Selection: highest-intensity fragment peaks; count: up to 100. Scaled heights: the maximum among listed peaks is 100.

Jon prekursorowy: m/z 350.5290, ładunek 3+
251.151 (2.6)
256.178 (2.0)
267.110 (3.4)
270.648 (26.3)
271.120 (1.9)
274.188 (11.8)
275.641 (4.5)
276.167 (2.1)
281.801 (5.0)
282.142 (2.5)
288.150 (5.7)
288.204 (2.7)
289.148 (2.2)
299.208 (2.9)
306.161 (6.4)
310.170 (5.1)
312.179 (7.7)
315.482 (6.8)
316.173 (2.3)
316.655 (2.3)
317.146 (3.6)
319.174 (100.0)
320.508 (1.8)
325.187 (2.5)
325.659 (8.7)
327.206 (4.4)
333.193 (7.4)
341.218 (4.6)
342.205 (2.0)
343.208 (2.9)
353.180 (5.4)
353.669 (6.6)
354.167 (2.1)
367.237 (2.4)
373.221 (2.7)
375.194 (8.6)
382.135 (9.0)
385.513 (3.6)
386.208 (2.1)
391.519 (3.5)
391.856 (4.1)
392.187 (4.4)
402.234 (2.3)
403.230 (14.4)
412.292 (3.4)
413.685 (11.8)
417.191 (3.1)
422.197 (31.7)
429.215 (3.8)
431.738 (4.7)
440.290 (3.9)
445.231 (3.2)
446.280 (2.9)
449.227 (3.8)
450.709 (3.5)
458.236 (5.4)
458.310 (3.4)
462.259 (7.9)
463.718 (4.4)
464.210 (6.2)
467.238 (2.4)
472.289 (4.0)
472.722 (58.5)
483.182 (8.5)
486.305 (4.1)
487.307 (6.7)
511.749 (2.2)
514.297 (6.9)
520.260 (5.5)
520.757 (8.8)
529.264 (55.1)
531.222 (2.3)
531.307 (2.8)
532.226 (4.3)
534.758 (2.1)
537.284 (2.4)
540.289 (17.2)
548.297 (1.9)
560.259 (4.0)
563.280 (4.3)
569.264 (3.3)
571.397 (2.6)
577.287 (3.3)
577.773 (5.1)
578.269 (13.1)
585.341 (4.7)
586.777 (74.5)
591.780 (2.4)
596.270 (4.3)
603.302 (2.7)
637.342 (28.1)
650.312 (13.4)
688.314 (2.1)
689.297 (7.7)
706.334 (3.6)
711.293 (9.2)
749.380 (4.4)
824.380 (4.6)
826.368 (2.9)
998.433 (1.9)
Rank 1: ELGIPHEVR (0.95)
Mods: none | Formula: C46H76N14O14 | Mass error: -1.3 ppm | Explained intensity: 26% | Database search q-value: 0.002 | Source protein: N5-carboxyaminoimidazole ribonucleotide mutase (purE, Q1D9B9) | Residues: 31-39 | Taxon: Myxococcus xanthus
Interpreted peaks:
256.178,y2-H2O
270.648,y4(2+)
274.188,y2
282.142,b3-H2O
310.170,y5-H2O(2+)
319.174,y5(2+)
386.208,y3-NH3
403.230,y3
540.289,y4
637.342,y5
Probable second peptide in the scan: ILDLTHEDMRR (4+, m/z 350.43): b3 342.205, y3 462.259, y4 577.287, y5 706.334

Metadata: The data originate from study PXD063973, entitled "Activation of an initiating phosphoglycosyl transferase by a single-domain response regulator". Sample origin: Myxococcus xanthus DK 1622. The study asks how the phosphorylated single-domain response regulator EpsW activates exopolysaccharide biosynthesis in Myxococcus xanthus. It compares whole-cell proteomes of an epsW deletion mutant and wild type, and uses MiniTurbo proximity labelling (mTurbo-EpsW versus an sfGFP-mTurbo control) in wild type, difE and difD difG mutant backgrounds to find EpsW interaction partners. Recorded for this sample: strain: DK1622 background; material: cells. The protease used was trypsin. Instrument: Orbitrap Exploris 480 (fragmentation by HCD).